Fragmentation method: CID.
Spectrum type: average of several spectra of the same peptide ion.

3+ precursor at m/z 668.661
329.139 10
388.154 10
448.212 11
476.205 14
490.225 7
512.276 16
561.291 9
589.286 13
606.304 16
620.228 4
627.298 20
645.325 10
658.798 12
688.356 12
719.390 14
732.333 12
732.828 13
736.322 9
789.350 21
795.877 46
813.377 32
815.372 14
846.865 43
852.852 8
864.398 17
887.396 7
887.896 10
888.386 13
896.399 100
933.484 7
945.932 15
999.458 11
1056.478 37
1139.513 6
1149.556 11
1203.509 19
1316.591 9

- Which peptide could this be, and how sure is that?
  LVVDNFLM(ox)GWWDHVEK
Posterior probability: 0.99
Other possibilities: nothing close

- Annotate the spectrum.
  512.276 (y4), 627.298 (y5), 813.377 (y6), 999.458 (y7), 1056.478 (y8), 1203.509 (y9), 1316.591 (y10), 658.798 (y10++), 732.333 (y11++), 789.350 (y12++), 846.865 (y13++), 896.399 (y14++), 945.932 (y15++), 688.356 (b6), 815.372 (b13++), 1139.513 (y9-CH4SO), 864.398 (y14-CH4SO++), 887.396 (y14-H2O++), 329.139 (internal VDN), 476.205 (internal VDNF), 490.225 (internal DNFL), 732.828 (y11++ 13C), 887.896 (y14-H2O++ 13C), 888.386 (y14-H2O++ 13C2)

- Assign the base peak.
  Ion: y14++. m/z: 896.399. Corresponds to the last 14 residues (VDNFLMGWWDHVEK), charge 2+.

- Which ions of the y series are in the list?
  y4, y5, y6, y7, y8, y9, y10, y11, y12, y13, y14 and y15.

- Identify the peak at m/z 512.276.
  It is y4 at m/z 512.276: the last 4 residues (HVEK), charge 1+.